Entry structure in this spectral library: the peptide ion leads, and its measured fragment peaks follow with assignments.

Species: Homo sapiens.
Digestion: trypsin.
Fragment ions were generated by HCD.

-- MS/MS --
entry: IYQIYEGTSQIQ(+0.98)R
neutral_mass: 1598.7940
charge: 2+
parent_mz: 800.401
#Mass,abundance,Annotation
101.071,343,Imm-Q
110.071,275,
129.102,104,
136.075,396,Imm-Y
147.112,86,
167.092,54,
175.118,267,y1
181.108,37,
196.144,51,
197.128,56,
209.103,99,
214.155,131,int QI-CO
242.149,120,int QI
249.159,378,a2
266.124,38,
277.154,290,b2
285.155,259,
292.129,260,int YQ
294.181,37,
304.161,58,y2
310.114,49,
312.154,36,
317.217,50,
337.197,96,
355.196,42,
365.193,117,
384.223,247,
388.185,42,b3-NH3
395.167,48,
405.212,484,b3
408.198,136,
408.235,44,
416.285,42,
417.244,55,y3
436.230,88,
479.234,58,
483.292,177,
493.251,38,
518.298,51,b4
523.224,44,
530.234,43,
545.301,40,y4
554.328,79,
594.297,51,
622.292,132,
632.334,95,y5
653.322,86,y11-H2O^2
661.857,38,
665.298,90,
733.380,89,y6
756.502,54,
757.359,84,
777.865,83,
790.405,614,y7
901.432,70,y8-H2O
919.447,443,y8
1013.601,75,
1064.504,54,y9-H2O
1082.509,999,y9
1162.497,91,
1195.592,448,y10
1233.531,87,
1306.620,97,y11-NH3
1323.652,166,y11
Estimated confidence: confident, 99%

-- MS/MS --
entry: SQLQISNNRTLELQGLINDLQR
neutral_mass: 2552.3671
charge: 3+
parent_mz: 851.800
#Mass,abundance,Annotation
101.072,107,Imm-Q
105.066,229,
110.072,63,
116.071,65,
120.081,182,
129.103,32,
136.076,94,
175.119,182,y1
179.049,31,
181.061,127,
197.129,29,int TL-H2O
198.088,32,b2-H2O
199.072,81,b2-NH3
208.924,158,
208.937,73,
215.140,66,int TL
216.098,999,b2
225.124,59,
226.119,33,
242.150,219,int QL
268.167,30,
284.125,29,
284.161,50,
312.157,57,b3-NH3
329.182,284,b3
346.209,70,
353.183,69,
366.712,56,
373.152,64,
416.262,265,y3
457.242,141,b4
531.289,72,y4
535.288,30,
538.308,49,
570.327,67,b5
645.333,286,y5
692.865,33,b12^2
758.416,311,y6
815.398,104,
834.968,29,y14^2
858.867,59,
871.501,98,y7
892.495,32,
928.523,722,y8
949.021,144,y16^2
984.020,86,y17-NH3^2
992.534,793,y17^2
1025.981,70,
1039.554,106,y9-NH3
1040.564,152,y18-NH3^2
1049.075,674,y18^2
1056.576,271,y9
1094.616,112,
1104.102,64,y19-H2O^2
1104.594,184,y19-NH3^2
1113.104,432,y19^2
1146.590,57,
1161.134,75,y20-NH3^2
1169.649,648,
1255.685,30,b11
1282.705,33,
1298.703,99,y11
1384.722,112,b12
1497.798,35,b13
Estimated confidence: confident, 99%

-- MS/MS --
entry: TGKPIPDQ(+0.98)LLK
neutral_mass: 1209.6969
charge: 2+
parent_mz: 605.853
#Mass,abundance,Annotation
110.071,35,
120.081,15,
129.102,999,y1-H2O
129.107,14,
130.086,52,y1-NH3
131.081,14,a2
136.075,17,
147.112,93,y1
159.076,37,b2
166.061,10,
175.118,19,
183.149,94,
186.123,289,
187.107,12,
201.123,18,
211.144,59,
213.087,30,
229.118,16,
243.134,14,
258.145,11,
260.196,48,y2
269.160,34,b3-H2O
287.171,54,b3
311.171,14,
339.238,16,int KPI
342.129,129,int PDQ(+0.98)
358.161,14,int DQ(+0.98)L
373.171,20,
373.280,33,y3
374.174,33,
375.176,43,
384.224,23,b4
423.222,12,int PIPD
427.217,31,
455.213,175,int IPDQ(+0.98)
460.266,20,
497.307,38,b5
502.322,60,y4
526.820,20,y9^2
540.302,49,
552.265,44,int PIPDQ(+0.98)
568.297,94,int PDQ(+0.98)LL
586.305,11,
617.349,15,y5
637.355,31,
665.349,76,int PIPDQ(+0.98)L
678.378,22,
696.391,17,y6-H2O
709.387,11,b7
714.402,481,y6
735.400,17,
741.377,12,
750.437,24,
764.920,39,
769.910,13,
770.413,15,
778.434,39,
821.464,15,
827.487,38,y7
838.430,33,b8
906.531,14,y8-H2O
924.539,417,y8
951.514,22,b9
Estimated confidence: confident, 99%